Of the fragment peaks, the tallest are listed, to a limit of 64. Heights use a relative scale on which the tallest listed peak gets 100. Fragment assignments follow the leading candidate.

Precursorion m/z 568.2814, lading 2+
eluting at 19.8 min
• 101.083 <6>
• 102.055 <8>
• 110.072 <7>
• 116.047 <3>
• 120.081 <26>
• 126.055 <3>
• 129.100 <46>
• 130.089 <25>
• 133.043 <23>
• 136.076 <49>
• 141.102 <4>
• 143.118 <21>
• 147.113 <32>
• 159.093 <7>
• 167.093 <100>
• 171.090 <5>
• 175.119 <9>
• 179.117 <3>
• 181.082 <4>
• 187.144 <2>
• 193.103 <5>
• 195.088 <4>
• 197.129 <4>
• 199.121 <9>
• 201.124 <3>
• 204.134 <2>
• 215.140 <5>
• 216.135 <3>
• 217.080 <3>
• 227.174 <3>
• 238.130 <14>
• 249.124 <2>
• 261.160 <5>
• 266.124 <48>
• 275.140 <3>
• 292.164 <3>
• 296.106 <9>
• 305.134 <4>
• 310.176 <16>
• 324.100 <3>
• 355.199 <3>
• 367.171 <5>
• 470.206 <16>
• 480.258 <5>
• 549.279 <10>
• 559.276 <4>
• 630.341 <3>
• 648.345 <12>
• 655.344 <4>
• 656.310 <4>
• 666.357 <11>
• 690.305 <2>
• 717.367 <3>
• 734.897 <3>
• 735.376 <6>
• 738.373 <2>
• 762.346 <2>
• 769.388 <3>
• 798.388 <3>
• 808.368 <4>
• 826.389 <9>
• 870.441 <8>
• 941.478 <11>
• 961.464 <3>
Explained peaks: 147.11 = y1 +K | 310.18 = y2 +Y | 470.21 = y3 +C(cam) | 656.31 = y5 +SV | 769.39 = y6 +L | 870.44 = y7 +T | 941.48 = y8 +A | 266.12 = b2 +H(cam)A | 367.17 = b3 +T | 480.26 = b4 +L | 666.36 = b6 +SV | 826.39 = b7 +C(cam) | 129.10 = y1-H2O | 292.16 = y2-H2O | 549.28 = b5-H2O | 275.14 = b5-H2O^2 | 648.35 = b6-H2O | 808.37 = b7-H2O | 167.09 = a1 | 238.13 = a2 | 798.39 = a7 | 559.28 = p-H2O^2 | 187.14 = TL-CO internal | 197.13 = TL-H2O internal | 201.12 = LS internal | 215.14 = TL internal | 296.11 = C(cam)Y-CO internal | 324.10 = C(cam)Y internal | 110.07 = Imm-H | 133.04 = Imm-C(cam) | 136.08 = Imm-Y
Candidate peptides:
* H(cam)ATLSVC(cam)YK, probability 0.55
* (cam)-HATLSVC(cam)YK, probability 0.35
The fragments leave the site open.
Protein match: Metastasis-associated protein MTA1 (MTA1, Q13330)
Residues: 62-70
Protein's organism: Homo sapiens

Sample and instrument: Sample origin: Homo sapiens. Sample conditions: strain: U2OS; material: cells; genotype: stable expression of 3xFlag-tagged C3orf33; treatment: anti-Flag affinity purification; medium: DMEM high glucose with 10% FBS; extract: anti-Flag bead eluate (3xFlag peptide competition). The protease here was trypsin. Note that the instrument was Q Exactive.